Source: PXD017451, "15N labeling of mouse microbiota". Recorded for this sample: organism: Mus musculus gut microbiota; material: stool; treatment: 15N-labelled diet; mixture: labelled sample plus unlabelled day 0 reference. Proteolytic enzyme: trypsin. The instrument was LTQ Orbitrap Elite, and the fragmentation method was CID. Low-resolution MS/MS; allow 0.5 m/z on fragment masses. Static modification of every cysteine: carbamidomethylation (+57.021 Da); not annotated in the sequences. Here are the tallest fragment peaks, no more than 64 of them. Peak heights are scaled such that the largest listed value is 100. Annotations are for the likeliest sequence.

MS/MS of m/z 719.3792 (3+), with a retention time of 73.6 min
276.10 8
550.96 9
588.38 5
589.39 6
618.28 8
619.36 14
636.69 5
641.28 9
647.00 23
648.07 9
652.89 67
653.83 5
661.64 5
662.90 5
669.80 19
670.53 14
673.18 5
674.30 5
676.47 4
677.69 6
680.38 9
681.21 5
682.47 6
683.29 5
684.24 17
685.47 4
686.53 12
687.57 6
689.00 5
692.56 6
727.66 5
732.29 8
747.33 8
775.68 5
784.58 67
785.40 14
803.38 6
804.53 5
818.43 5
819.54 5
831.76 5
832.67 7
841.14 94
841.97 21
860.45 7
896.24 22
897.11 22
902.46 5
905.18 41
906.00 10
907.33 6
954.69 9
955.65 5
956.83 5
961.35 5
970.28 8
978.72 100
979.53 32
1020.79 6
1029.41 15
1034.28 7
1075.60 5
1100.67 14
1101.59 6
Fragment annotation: 978.72: y_17++, 841.14: y_15++, 784.58: y_14++, 652.89: y_17+++, 905.18: y_16++, 896.24: y_16-H2O++, 669.80: y_12++, 1029.41: y_18++, 619.36: y_5 or y_11++, 1100.67: y_10, 686.53: y_18+++ or b_6-NH3, 550.96: y_10++, 732.29: y_6, 1101.59: y_10 M+1, 589.39: b_5, 803.38: y_7, 727.66: y_13++, 818.43: b_7
Top candidate: VTFQLNDTHPTVAIAELMR
Posterior probability: 0.99
Next best: none found
PTMs: none; Elemental formula: C95H154N26O29S; Theoretical neutral mass: 2155.1096 Da; Precursor mass error: +2.9 ppm; Bonds covered: 10 of 18; Precursor neutral mass: 2155.116 Da